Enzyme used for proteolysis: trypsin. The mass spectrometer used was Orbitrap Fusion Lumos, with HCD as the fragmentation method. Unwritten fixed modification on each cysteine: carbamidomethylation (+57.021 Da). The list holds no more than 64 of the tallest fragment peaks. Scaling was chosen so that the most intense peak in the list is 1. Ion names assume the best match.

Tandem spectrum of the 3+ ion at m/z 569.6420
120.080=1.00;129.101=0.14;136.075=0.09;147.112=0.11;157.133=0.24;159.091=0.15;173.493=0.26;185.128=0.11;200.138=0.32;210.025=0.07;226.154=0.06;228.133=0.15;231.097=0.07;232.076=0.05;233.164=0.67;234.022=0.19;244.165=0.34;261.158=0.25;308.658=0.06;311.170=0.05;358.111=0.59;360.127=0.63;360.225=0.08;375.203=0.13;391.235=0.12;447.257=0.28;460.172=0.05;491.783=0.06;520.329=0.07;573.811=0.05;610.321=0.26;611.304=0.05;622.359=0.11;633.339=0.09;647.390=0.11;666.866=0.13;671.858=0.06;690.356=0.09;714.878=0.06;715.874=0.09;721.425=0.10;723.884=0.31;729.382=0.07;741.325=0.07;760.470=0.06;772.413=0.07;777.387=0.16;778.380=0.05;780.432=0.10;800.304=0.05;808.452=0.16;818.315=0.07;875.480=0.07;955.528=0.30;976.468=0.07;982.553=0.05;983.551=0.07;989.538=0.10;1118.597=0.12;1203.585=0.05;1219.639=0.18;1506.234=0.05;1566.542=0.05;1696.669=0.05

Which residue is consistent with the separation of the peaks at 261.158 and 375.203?
Observed difference: 114.045. Matching residue: asparagine (N). Residue mass: 114.043.

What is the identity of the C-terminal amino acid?
It is lysine (K).

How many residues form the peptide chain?
Residues: 14.

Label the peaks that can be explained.
* 147.112 = y1
* 244.165 = y2
* 391.235 = y3
* 647.390 = y5
* 760.470 = y6
* 989.538 = y8
* 1118.597 = y9
* 1219.639 = y10
* 610.321 = y10 2+
* 666.866 = y11 2+
* 723.884 = y12 2+
* 780.432 = y13 2+
* 261.158 = b2
* 375.203 = b3
* 129.101 = y1-H2O
* 226.154 = y2-H2O
* 714.878 = y12-H2O 2+
* 233.164 = a2
* 200.138 = internal LN-CO
* 228.133 = internal LN
* 231.097 = internal TE
* 460.172 = internal TEND
* 120.080 = imm(F)

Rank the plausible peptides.
#1 FLNLTENDIQKFPK | very high

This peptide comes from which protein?
Lymphocyte cytosolic protein 2 (Lcp2, Q60787), residues 46 to 59 (not unique: other genes encoding it, 1).